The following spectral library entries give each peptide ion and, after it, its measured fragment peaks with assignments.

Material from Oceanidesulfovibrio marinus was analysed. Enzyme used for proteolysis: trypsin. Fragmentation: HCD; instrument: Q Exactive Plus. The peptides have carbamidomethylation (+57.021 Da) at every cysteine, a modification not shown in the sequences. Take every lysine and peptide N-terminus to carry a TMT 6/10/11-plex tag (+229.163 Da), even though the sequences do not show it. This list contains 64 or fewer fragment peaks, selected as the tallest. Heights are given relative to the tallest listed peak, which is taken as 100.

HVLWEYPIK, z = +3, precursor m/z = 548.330
| 102.055 | 6 | = E immonium
| 110.072 | 7 | = H immonium
| 119.049 | 3 |
| 120.081 | 7 |
| 133.086 | 4 |
| 136.076 | 68 | = Y immonium
| 159.091 | 50 | = W immonium
| 170.060 | 5 |
| 175.119 | 7 |
| 176.160 | 3 |
| 183.149 | 22 | = int PI-CO
| 187.086 | 4 |
| 211.144 | 7 | = int PI
| 220.536 | 4 |
| 230.170 | 28 | = cleaved tag
| 233.128 | 3 | = int YP-CO
| 233.652 | 2 | = b2^2+
| 247.108 | 2 |
| 248.180 | 5 |
| 261.123 | 2 | = int YP
| 265.118 | 2 |
| 276.197 | 5 |
| 288.134 | 2 | = int WE-CO
| 290.194 | 6 | = b3^2+
| 293.710 | 47 | = y3^2+
| 298.176 | 3 |
| 299.102 | 5 |
| 300.171 | 3 | = int LW
| 316.129 | 9 | = int WE
| 339.234 | 3 | = a1
| 361.239 | 5 |
| 367.229 | 22 | = b1
| 369.234 | 7 |
| 375.241 | 6 | = y4^2+
| 375.272 | 2 |
| 376.275 | 71 | = y1
| 383.234 | 17 | = b4^2+
| 389.226 | 3 |
| 433.296 | 5 |
| 433.758 | 4 |
| 438.302 | 4 | = a2
| 447.312 | 3 |
| 447.755 | 39 | = b5^2+
| 462.165 | 3 |
| 466.297 | 33 | = b2
| 473.328 | 10 |
| 489.359 | 29 | = y2
| 529.285 | 4 | = b6^2+
| 536.282 | 3 |
| 536.617 | 4 |
| 542.286 | 6 |
| 558.313 | 3 |
| 579.381 | 56 | = b3
| 585.415 | 2 |
| 586.412 | 100 | = y3
| 737.463 | 3 | = a4
| 744.386 | 2 |
| 749.475 | 14 | = y4
| 765.456 | 15 | = b4
| 866.510 | 3 | = a5
| 878.520 | 3 | = y5
| 894.503 | 28 | = b5
| 1029.575 | 2 | = a6
| 1057.566 | 3 | = b6
P(correct): 99%

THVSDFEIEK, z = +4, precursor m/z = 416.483
| 102.055 | 34 | = E immonium
| 110.071 | 17 | = H immonium
| 120.081 | 9 | = F immonium
| 157.125 | 3 |
| 166.061 | 3 |
| 167.092 | 8 |
| 195.087 | 13 |
| 197.128 | 5 |
| 204.077 | 2 |
| 211.118 | 5 |
| 221.103 | 3 |
| 221.538 | 2 |
| 221.555 | 4 |
| 222.087 | 9 |
| 230.170 | 20 | = cleaved tag
| 237.135 | 3 | = int HV
| 239.099 | 2 |
| 239.113 | 45 |
| 243.134 | 2 | = int EI
| 244.157 | 22 | = y2-H2O^2+
| 247.177 | 2 |
| 248.180 | 52 |
| 296.830 | 3 |
| 331.254 | 2 |
| 334.680 | 4 |
| 338.182 | 7 |
| 345.976 | 4 |
| 346.973 | 3 |
| 359.249 | 2 | = y1-NH3
| 375.272 | 4 |
| 376.199 | 4 | = b5-H2O^2+
| 376.275 | 100 | = y1
| 385.205 | 25 | = b5^2+
| 394.217 | 4 |
| 408.214 | 4 |
| 422.730 | 6 |
| 435.736 | 5 |
| 444.742 | 22 |
| 449.734 | 5 | = b6-H2O^2+
| 458.739 | 41 | = b6^2+
| 472.737 | 11 |
| 487.248 | 2 |
| 487.307 | 45 | = y2-H2O
| 504.313 | 2 |
| 505.317 | 83 | = y2
| 509.263 | 13 |
| 514.257 | 6 | = b7-H2O^2+
| 522.766 | 5 |
| 523.261 | 64 | = b7^2+
| 531.294 | 5 |
| 551.304 | 2 |
| 557.300 | 2 |
| 565.805 | 2 |
| 579.298 | 2 |
| 579.802 | 4 | = b8^2+
| 618.402 | 7 | = y3
| 650.371 | 2 |
| 678.366 | 4 |
| 680.345 | 3 |
| 708.342 | 6 |
| 779.411 | 6 |
| 798.340 | 3 |
| 807.409 | 16 |
| 1045.513 | 4 | = b7
P(correct): 98%

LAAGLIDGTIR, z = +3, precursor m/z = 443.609
| 110.071 | 6 |
| 112.087 | 3 | = R-NH3 immonium
| 120.081 | 4 |
| 143.117 | 3 |
| 158.092 | 3 | = y1-NH3
| 159.091 | 5 |
| 169.170 | 5 |
| 175.119 | 20 | = y1
| 183.112 | 2 |
| 183.124 | 2 |
| 197.165 | 53 |
| 199.180 | 3 |
| 201.123 | 3 | = int ID-CO
| 207.087 | 2 |
| 220.902 | 3 |
| 220.916 | 2 |
| 225.159 | 16 |
| 227.125 | 3 |
| 229.118 | 6 | = int ID
| 230.170 | 10 | = cleaved tag
| 239.094 | 3 |
| 248.180 | 5 |
| 254.149 | 2 |
| 256.092 | 3 | = int DGT-H2O
| 263.141 | 2 |
| 271.176 | 5 | = y2-NH3
| 274.102 | 5 | = int DGT
| 288.202 | 3 | = y2
| 301.243 | 3 |
| 315.259 | 2 | = a1
| 322.655 | 2 |
| 323.691 | 2 |
| 329.238 | 5 |
| 343.254 | 10 | = b1
| 344.213 | 3 |
| 369.178 | 3 |
| 376.275 | 11 |
| 389.250 | 3 | = y3
| 402.246 | 2 |
| 414.290 | 11 | = b2
| 427.724 | 3 |
| 428.261 | 5 | = y4-H2O
| 432.264 | 4 |
| 446.271 | 54 | = y4
| 448.312 | 2 |
| 463.717 | 3 |
| 464.218 | 3 |
| 476.306 | 3 |
| 477.323 | 13 |
| 485.327 | 14 | = b3
| 514.355 | 2 | = a4
| 541.346 | 4 |
| 542.349 | 100 | = b4
| 543.288 | 6 | = y5-H2O
| 544.277 | 3 | = y5-NH3
| 561.298 | 81 | = y5
| 627.439 | 20 | = a5
| 645.392 | 4 |
| 654.431 | 3 |
| 655.433 | 60 | = b5
| 656.373 | 2 | = y6-H2O
| 662.398 | 2 |
| 663.402 | 41 |
| 674.382 | 16 | = y6
P(correct): 99%

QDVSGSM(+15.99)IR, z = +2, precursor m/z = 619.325
| 110.071 | 2 |
| 158.092 | 1 | = y1-NH3
| 175.119 | 8 | = y1
| 220.929 | 3 |
| 230.170 | 5 | = cleaved tag
| 248.180 | 3 |
| 262.150 | 4 |
| 271.176 | 2 | = y2-NH3
| 288.202 | 1 | = y2
| 301.207 | 1 |
| 330.233 | 1 | = a1
| 358.228 | 2 | = b1
| 473.255 | 7 | = b2
| 508.298 | 2 |
| 525.969 | 2 |
| 526.308 | 1 |
| 559.294 | 2 |
| 562.307 | 3 |
| 570.810 | 1 |
| 572.323 | 2 | = b3
| 578.319 | 1 |
| 578.813 | 3 |
| 586.824 | 4 |
| 587.324 | 100 | = precursor-CH4SO^2+
| 591.338 | 2 |
| 610.321 | 2 | = precursor-H2O^2+
| 611.812 | 2 |
| 701.393 | 3 | = y7-CH4SO
| 730.392 | 1 |
| 765.389 | 2 | = y7
| 803.409 | 2 | = b6
| 816.421 | 1 | = y8-CH4SO
| 886.449 | 2 | = b7-CH4SO
| 950.443 | 1 | = b7
| 1015.516 | 2 |
| 1016.518 | 2 |
| 1080.511 | 1 |
P(correct): 99%

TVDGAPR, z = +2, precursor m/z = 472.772
| 101.071 | 7 |
| 110.071 | 42 |
| 112.087 | 17 | = R-NH3 immonium
| 115.087 | 10 |
| 116.071 | 9 |
| 120.081 | 16 |
| 133.043 | 7 |
| 136.075 | 8 |
| 156.113 | 6 |
| 157.108 | 7 | = y1-H2O
| 158.092 | 24 | = y1-NH3
| 169.133 | 8 |
| 175.119 | 100 | = y1
| 176.159 | 6 |
| 186.087 | 12 |
| 197.128 | 12 |
| 226.118 | 6 | = int GAP
| 230.170 | 78 | = cleaved tag
| 248.180 | 53 |
| 255.144 | 27 | = y2-NH3
| 271.176 | 21 |
| 272.171 | 16 | = y2
| 301.206 | 10 |
| 301.665 | 6 |
| 315.257 | 5 |
| 317.201 | 14 |
| 324.171 | 6 |
| 343.253 | 6 |
| 376.275 | 25 |
| 400.229 | 56 | = y4
| 402.253 | 12 |
| 415.249 | 7 |
| 416.270 | 8 |
| 430.250 | 46 |
| 433.296 | 23 |
| 438.250 | 13 |
| 438.584 | 5 |
| 439.228 | 6 |
| 441.255 | 16 |
| 456.257 | 7 |
| 463.765 | 6 | = precursor-H2O^2+
| 464.280 | 9 |
| 477.320 | 7 |
| 487.305 | 7 |
| 509.299 | 13 |
| 530.309 | 17 |
| 541.270 | 6 |
| 545.312 | 31 | = b3
| 547.338 | 6 |
| 571.362 | 6 |
| 573.305 | 10 |
| 602.334 | 6 | = b4
| 629.372 | 10 |
| 630.374 | 10 |
| 658.372 | 43 |
| 673.371 | 21 | = b5
| 716.400 | 10 |
| 770.414 | 9 |
| 771.451 | 10 |
| 786.410 | 13 |
| 787.442 | 34 |
| 789.422 | 9 |
| 790.453 | 14 |
| 791.446 | 26 |
P(correct): 95%